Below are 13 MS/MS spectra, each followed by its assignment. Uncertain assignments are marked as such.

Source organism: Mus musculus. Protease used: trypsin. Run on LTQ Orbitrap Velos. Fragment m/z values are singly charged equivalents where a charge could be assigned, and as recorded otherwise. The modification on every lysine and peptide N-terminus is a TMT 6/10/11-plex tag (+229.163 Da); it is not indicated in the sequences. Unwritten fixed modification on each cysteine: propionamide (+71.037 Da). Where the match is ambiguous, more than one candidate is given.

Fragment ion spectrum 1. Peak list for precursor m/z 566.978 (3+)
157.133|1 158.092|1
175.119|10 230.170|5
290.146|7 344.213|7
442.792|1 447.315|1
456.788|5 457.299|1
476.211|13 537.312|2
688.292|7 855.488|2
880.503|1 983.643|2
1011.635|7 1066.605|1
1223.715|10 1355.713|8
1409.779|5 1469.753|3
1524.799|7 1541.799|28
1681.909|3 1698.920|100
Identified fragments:
* 175.119 = y1 +R
* 290.146 = y2 +D
* 476.211 = y4 +GE
* 688.292 = y6 +PD
* 1355.713 = y10
* 344.213 = b1 +N
* 456.788 = b4++ +PNK
* 1011.635 = b5 +V
* 1223.715 = b7 +PD
* 1409.779 = b9 +GE
* 1524.799 = b10 +D
* 158.092 = y1-NH3
* 983.643 = a5
* 1698.920 = precursor
* 230.170 = whole tag
Likeliest peptide: NPNKVPDGEDR (confident)
Chemical formula: C66[13C]8H121N19[15N]2O24
Calculated mass: 1697.9102 Da
Cleavages seen: 6 of 10
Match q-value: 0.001
Protein: Reticulon-3 (Rtn3, Q9ES97)
Position in protein: 188-198
Precursor neutral mass: 1697.912 Da
Order taken from the database: P2-K4, P6-D7, G8-E9

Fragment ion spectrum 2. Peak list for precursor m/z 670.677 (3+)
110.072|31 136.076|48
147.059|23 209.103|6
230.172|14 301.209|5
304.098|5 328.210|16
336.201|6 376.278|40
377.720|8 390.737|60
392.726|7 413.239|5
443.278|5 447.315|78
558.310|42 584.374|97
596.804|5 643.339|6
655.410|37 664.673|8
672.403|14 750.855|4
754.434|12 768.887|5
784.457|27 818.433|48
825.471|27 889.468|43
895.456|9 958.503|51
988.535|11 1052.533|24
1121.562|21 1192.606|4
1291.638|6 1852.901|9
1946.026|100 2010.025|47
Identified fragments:
* 376.278 = y1 +K
* 447.315 = y2 +A
* 584.374 = y3 +H
* 655.410 = y4 +A
* 328.210 = y4++
* 784.457 = y5 +E
* 392.726 = y5++
* 958.503 = y6 +C
* 1121.562 = y7 +Y
* 1192.606 = y8 +A
* 596.804 = y8++
* 301.209 = b1 +A
* 443.278 = b3 +AA
* 558.310 = b4 +D
* 818.433 = b6 +LM(+15.99)
* 889.468 = b7 +A
* 1052.533 = b8 +Y
* 754.434 = b6-CH4SO
* 825.471 = b7-CH4SO
* 988.535 = b8-CH4SO
* 664.673 = precursor-H2O+++
* 2010.025 = precursor
* 209.103 = internal AH
* 304.098 = internal CE
* 110.072 = immonium H
* 136.076 = immonium Y
* 230.172 = whole tag
Likeliest peptide: AAADLM(+15.99)AYCEAHAK (confident)
Chemical formula: C81[13C]8H142N20[15N]2O26S2
Calculated mass: 2009.0116 Da
Cleavages seen: 11 of 13
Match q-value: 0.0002
Protein: Guanine nucleotide-binding protein G(I)/G(S)/G(O) subunit gamma-2 (Gng2, P63213)
Position in protein: 33-46
Precursor neutral mass: 2009.009 Da
Order taken from the database: L5-M6

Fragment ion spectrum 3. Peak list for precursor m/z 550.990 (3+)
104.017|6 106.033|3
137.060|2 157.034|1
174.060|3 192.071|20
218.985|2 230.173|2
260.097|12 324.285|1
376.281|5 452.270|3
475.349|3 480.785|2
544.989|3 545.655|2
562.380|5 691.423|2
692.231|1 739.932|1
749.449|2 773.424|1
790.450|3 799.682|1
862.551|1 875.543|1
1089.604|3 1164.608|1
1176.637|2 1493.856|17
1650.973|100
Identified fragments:
* 376.281 = y1 +K
* 475.349 = y2 +V
* 562.380 = y3 +S
* 691.423 = y4 +E
* 790.450 = b4
* 452.270 = b5++ +L
* 480.785 = b6++ +G
* 1089.604 = b7 +E
* 1176.637 = b8 +S
* 773.424 = b4-NH3
* 544.989 = precursor-H2O+++
* 1650.973 = precursor
* 230.173 = whole tag
Likeliest peptide: REFQLGESVK (probable)
Chemical formula: C68[13C]8H125N17[15N]2O21
Calculated mass: 1649.9507 Da
Cleavages seen: 6 of 9
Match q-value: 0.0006
Protein: Guanine nucleotide-binding protein subunit alpha-13 (Gna13, P27601)
Position in protein: 166-175
Precursor neutral mass: 1649.948 Da
Order taken from the database: R1-Q4

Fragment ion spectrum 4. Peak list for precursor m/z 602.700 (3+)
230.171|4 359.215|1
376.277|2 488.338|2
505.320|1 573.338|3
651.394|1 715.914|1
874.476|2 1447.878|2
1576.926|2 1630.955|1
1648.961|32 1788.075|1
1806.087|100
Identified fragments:
* 376.277 = y1 +K
* 505.320 = y2 +E
* 488.338 = y4++ +LK
* 1447.878 = y8
* 359.215 = b1 +E
* 651.394 = b7++
* 715.914 = b8++ +E
* 1806.087 = precursor
* 230.171 = whole tag
Likeliest peptide: ETELELKEK (probable)
Chemical formula: C72[13C]12H143N14[15N]3O25
Calculated mass: 1805.0755 Da
Cleavages seen: 4 of 8
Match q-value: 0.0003
Protein: Septin-8 (Septin8, Q8CHH9)
Position in protein: 354-362
Precursor neutral mass: 1805.078 Da
Order taken from the database: T2-E5, L6-K7

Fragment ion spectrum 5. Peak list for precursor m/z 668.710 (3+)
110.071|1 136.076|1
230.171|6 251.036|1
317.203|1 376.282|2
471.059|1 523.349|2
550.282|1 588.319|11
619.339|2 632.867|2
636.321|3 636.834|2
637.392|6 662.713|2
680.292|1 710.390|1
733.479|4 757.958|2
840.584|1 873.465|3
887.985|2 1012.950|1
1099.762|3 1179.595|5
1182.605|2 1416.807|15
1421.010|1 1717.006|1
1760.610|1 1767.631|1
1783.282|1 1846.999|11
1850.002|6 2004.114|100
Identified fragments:
* 376.282 = y1 +K
* 523.349 = y2 +F
* 733.479 = y4 +PL
* 1416.807 = y10
* 317.203 = b1 +S
* 588.319 = b4 +VGD
* 873.465 = b6 +ER
* 636.321 = b10++
* 662.713 = precursor-H2O+++
* 2004.114 = precursor
* 230.171 = whole tag
Likeliest peptide: SVGDERPATEPLFK (probable)
Chemical formula: C84[13C]8H148N20[15N]2O27
Calculated mass: 2003.1093 Da
Cleavages seen: 6 of 13
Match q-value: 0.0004
Protein: Spectrin beta chain (Sptb, Q3UGX2)
Position in protein: 2142-2155
Precursor neutral mass: 2003.108 Da
Order taken from the database: V2-D4, E5-R6, P7-E10, P11-L12

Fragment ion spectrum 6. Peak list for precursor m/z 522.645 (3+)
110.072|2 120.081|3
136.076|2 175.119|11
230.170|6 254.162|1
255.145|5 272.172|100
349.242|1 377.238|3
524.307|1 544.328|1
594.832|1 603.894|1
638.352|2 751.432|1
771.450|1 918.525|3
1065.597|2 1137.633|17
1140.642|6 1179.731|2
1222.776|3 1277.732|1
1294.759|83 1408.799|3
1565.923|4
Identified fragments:
* 175.119 = y1 +R
* 272.172 = y2 +P
* 377.238 = b1 +F
* 524.307 = b2 +F
* 638.352 = b3 +N
* 751.432 = b4 +I
* 1179.731 = b6 +AK
* 1294.759 = b7 +D
* 254.162 = y2-H2O
* 255.145 = y2-NH3
* 1277.732 = b7-NH3
* 349.242 = a1
* 1565.923 = precursor
* 544.328 = internal AKD
* 120.081 = immonium F
* 230.170 = whole tag
Likeliest peptide: FFNIAKDPR (confident)
Chemical formula: C68[13C]8H118N16[15N]2O17
Calculated mass: 1564.9131 Da
Cleavages seen: 7 of 8
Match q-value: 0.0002
Protein: Neurofascin (Nfasc, Q810U3)
Position in protein: 81-89
Precursor neutral mass: 1564.913 Da
Order taken from the database: A5-K6

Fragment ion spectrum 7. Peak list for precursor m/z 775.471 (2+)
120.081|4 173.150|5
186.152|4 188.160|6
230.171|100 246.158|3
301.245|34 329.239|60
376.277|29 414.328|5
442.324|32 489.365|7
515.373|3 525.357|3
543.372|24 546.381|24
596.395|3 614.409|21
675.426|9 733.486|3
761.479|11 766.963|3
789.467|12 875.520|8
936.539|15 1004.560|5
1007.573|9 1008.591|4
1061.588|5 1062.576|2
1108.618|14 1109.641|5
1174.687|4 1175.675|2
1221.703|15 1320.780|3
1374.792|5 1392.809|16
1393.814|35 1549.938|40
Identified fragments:
* 376.277 = y1 +K
* 489.365 = y2 +L
* 546.381 = y3 +G
* 675.426 = y4 +E
* 789.467 = y5 +N
* 936.539 = y6 +F
* 1007.573 = y7 +A
* 1108.618 = y8 +T
* 1221.703 = y9 +I
* 329.239 = b1 +V
* 442.324 = b2 +I
* 543.372 = b3 +T
* 614.409 = b4 +A
* 761.479 = b5 +F
* 875.520 = b6 +N
* 1004.560 = b7 +E
* 1061.588 = b8 +G
* 525.357 = b3-H2O
* 596.395 = b4-H2O
* 301.245 = a1
* 414.328 = a2
* 515.373 = a3
* 733.486 = a5
* 766.963 = precursor-NH3++
* 1549.938 = precursor
* 120.081 = immonium F
* 230.171 = whole tag
Likeliest peptide: VITAFNEGLK (confident)
Chemical formula: C66[13C]8H122N14[15N]2O19
Calculated mass: 1548.9281 Da
Cleavages seen: 9 of 9
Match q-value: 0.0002
Precursor neutral mass: 1548.927 Da
Order taken from the database: none

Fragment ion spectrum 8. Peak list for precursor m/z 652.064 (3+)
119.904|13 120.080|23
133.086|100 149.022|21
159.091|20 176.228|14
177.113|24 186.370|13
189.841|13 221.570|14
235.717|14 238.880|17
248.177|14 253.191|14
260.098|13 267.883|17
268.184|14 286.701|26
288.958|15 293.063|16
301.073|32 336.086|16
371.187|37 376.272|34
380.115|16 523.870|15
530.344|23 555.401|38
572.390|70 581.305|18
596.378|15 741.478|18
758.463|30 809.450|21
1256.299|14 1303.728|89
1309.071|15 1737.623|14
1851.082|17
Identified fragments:
* 376.272 = y1 +K
* 572.390 = y3 +PV
* 286.701 = y3++
* 555.401 = b3 +VLI
* 741.478 = b4 +W
* 159.091 = immonium W
Likeliest peptide: VLIWNLDIGEPVK (probable)
Chemical formula: C87[13C]8H154N18[15N]2O23
Calculated mass: 1953.1705 Da
Cleavages seen: 4 of 12
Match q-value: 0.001
Protein: Coronin-2B (Coro2b, Q8BH44)
Position in protein: 162-174
Precursor neutral mass: 1953.170 Da
Order taken from the database: V1-I3, N5-E10, P11-V12

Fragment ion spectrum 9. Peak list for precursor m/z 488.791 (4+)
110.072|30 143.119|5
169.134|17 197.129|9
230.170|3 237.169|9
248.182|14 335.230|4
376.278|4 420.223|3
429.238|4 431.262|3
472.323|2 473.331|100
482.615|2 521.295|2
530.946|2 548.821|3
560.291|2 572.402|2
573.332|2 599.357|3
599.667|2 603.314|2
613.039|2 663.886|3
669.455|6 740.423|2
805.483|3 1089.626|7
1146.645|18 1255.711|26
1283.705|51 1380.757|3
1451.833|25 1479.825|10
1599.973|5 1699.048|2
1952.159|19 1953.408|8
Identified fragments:
* 376.278 = y1 +K
* 473.331 = y2 +P
* 237.169 = y2++
* 669.455 = y4 +VP
* 335.230 = y4++
* 1283.705 = b9
* 1479.825 = b11 +VP
* 740.423 = b11++
* 1255.711 = a9
* 1451.833 = a11
* 1952.159 = precursor
* 169.134 = internal VP-CO
* 197.129 = internal VP
* 110.072 = immonium H
* 230.170 = whole tag
Likeliest peptide: TM(+15.99)QVHLTVQVPPK (possible) or TM(+15.99)QVHLTVQPVPK (unlikely)
Precursor neutral mass: 1951.135 Da

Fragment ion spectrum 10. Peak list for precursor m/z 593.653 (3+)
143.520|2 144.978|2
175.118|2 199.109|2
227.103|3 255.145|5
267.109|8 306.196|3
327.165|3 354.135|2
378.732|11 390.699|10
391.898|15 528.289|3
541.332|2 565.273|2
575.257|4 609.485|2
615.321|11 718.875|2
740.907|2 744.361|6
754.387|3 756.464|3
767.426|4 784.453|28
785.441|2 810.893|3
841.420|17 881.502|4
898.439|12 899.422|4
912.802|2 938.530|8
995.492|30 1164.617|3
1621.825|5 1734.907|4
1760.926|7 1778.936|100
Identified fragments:
* 175.118 = y1 +R
* 528.289 = y5
* 615.321 = y6 +S
* 744.361 = y7 +E
* 841.420 = y8 +P
* 898.439 = y9 +G
* 995.492 = y10 +P
* 784.453 = b5
* 881.502 = b6 +P
* 938.530 = b7 +G
* 1164.617 = b9 +PE
* 718.875 = b12++ +SGQ
* 754.387 = b13++ +A
* 255.145 = y2-NH3
* 541.332 = b3-NH3
* 767.426 = b5-NH3
* 1778.936 = precursor
* 199.109 = internal TP
* 227.103 = internal PE
Likeliest peptide: RATPEPGPESGQAPR (confident)
Chemical formula: C72[13C]4H124N23[15N]O25
Calculated mass: 1777.9274 Da
Cleavages seen: 9 of 14
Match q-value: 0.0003
Protein: C2 calcium-dependent domain-containing protein 4C (C2cd4c, Q5HZI2)
Position in protein: 280-294
Precursor neutral mass: 1777.937 Da
Order taken from the database: R1-E5, G11-Q12

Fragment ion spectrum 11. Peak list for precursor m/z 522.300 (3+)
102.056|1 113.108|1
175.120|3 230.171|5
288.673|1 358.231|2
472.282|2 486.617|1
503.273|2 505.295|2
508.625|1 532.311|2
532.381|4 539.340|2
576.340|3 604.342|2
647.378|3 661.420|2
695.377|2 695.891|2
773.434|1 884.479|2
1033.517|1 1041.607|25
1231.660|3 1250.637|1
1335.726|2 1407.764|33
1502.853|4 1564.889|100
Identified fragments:
* 175.120 = y1 +R
* 532.381 = y2 +K
* 661.420 = y3 +E
* 604.342 = y8++
* 358.231 = b1 +Q
* 505.295 = b2 +F
* 576.340 = b3 +A
* 647.378 = b4 +A
* 1033.517 = b7 +QEE
* 695.891 = b8++ +K
* 773.434 = y4-NH3
* 1564.889 = precursor
* 102.056 = immonium E
* 230.171 = whole tag
Likeliest peptide: QFAAQEEKR (probable)
Chemical formula: C63[13C]8H115N17[15N]2O20
Calculated mass: 1563.8775 Da
Cleavages seen: 7 of 8
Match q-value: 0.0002
Protein: STE20-like serine/threonine-protein kinase (Slk, O54988)
Position in protein: 1105-1113
Precursor neutral mass: 1563.878 Da
Order taken from the database: Q5-E6

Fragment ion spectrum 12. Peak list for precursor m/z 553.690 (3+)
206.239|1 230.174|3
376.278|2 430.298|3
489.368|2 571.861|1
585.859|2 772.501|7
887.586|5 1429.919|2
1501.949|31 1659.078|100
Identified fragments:
* 376.278 = y1 +K
* 489.368 = y2 +L
* 772.501 = y4 +PW
* 887.586 = b5
* 585.859 = b7++ +PW
* 1659.078 = precursor
* 230.174 = whole tag
Likeliest peptide: GSGKVPWLK (probable)
Chemical formula: C70[13C]12H134N15[15N]3O17
Calculated mass: 1658.0488 Da
Cleavages seen: 3 of 8
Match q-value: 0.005
Protein: Isoform 4 of Myelin basic protein (Mbp, P04370-4)
Position in protein: 54-62
Precursor neutral mass: 1658.048 Da
Order taken from the database: G1-V5, P6-W7

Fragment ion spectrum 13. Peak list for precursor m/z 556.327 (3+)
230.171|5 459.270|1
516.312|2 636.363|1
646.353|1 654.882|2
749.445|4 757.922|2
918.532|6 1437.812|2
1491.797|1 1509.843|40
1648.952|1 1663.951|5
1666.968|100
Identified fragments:
* 636.363 = y3 +MEK
* 749.445 = y4 +I
* 654.882 = y7++ +SKD
* 918.532 = b4
* 516.312 = b5++ +I
* 646.353 = b7++ +ME
* 1666.968 = precursor
* 230.171 = whole tag
Likeliest peptide: ESKDIMEK (probable)
Chemical formula: C64[13C]12H130N13[15N]3O22S
Calculated mass: 1665.9580 Da
Cleavages seen: 4 of 7
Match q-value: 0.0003
Protein: Protein kinase C delta type (Prkcd, P28867)
Position in protein: 572-579
Precursor neutral mass: 1665.959 Da
Order taken from the database: S2-D4, M6-E7